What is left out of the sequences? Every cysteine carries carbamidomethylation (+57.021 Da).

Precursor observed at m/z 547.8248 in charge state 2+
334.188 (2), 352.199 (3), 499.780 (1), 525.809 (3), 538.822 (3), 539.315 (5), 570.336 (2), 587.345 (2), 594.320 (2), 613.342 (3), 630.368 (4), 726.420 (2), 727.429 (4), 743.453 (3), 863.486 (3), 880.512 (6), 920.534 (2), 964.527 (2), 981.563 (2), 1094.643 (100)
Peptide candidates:
  LTHLEAVRR (almost certain, 99%)
PTMs: none; Precursor error: -0.5 ppm; Explained intensity: 92%; Neutral mass: 1093.635 Da
Fragment ions: {"630.368": "y5", "743.453": "y6", "880.512": "y7", "981.563": "y8", "352.199": "b3", "594.320": "b5", "920.534": "b8", "613.342": "y5-17", "726.420": "y6-17", "863.486": "y7-17", "964.527": "y8-17", "334.188": "b3-18", "538.822": "parent-18^2", "539.315": "parent-17^2", "1094.643": "parent"}

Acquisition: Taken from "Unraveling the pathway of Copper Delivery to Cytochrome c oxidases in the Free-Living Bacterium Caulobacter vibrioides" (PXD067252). The sample was obtained from Caulobacter vibrioides NA1000. The sample: strain: NA1000; material: whole cells. Enzyme: trypsin. MS/MS acquired on timsTOF Pro.